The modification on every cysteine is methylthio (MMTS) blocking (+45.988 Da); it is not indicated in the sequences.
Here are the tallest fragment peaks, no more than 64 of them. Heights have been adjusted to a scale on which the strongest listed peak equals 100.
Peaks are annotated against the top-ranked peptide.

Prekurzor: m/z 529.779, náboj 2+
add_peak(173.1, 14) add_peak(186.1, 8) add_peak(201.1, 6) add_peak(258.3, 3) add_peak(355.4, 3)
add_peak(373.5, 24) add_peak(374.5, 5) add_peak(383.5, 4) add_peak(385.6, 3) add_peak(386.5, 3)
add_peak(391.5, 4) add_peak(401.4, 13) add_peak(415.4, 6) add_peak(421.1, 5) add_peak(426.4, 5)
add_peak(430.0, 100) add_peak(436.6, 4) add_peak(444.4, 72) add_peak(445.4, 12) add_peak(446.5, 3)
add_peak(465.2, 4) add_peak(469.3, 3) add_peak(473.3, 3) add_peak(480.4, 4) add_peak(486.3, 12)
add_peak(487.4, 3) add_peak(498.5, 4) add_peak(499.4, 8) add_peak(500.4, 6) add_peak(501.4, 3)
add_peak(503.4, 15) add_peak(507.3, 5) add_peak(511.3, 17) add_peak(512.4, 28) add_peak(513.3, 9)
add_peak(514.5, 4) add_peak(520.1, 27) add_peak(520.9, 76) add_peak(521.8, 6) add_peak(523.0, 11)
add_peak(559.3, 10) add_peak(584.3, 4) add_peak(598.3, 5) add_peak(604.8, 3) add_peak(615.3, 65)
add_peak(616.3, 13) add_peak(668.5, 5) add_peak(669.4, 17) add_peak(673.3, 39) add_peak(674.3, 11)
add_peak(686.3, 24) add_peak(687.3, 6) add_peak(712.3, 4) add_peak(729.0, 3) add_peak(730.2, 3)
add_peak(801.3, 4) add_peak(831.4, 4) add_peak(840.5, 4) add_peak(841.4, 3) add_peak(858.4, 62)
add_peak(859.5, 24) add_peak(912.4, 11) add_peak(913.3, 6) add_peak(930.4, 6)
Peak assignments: y4 = 444.4, y5 = 559.3, y6 = 673.3, y7 = 801.3, y7++ = 401.4, y8 = 858.4, y8++ = 430.0, y9++ = 486.3, b2 = 201.1, b6 = 615.3, b7 = 686.3, b9 = 912.4, y8-H2O = 840.5, b6-NH3 = 598.3, a2 = 173.1, precursor-H2O++ = 520.9, y4 M+1 = 445.4, b6 M+1 = 616.3, y6 M+1 = 674.3, b7 M+1 = 687.3, y8 M+1 = 859.5, b9 M+1 = 913.3
Matches:
1. SIGKNDAPEK - very high, 99%
Molecular formula: C44H75N13O17
Calculated monoisotopic mass: 1057.5404 Da
Intensity explained: 67%
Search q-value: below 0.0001
Measured neutral mass: 1057.543 Da

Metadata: The sample analysed here came from Bemisia tabaci. The sample: material: whole adult insects; medium: cotton seedlings. Digestion protease: trypsin. What were the spectra measured on? LTQ Orbitrap Velos. The fragment scans are low resolution (about ±0.5 m/z).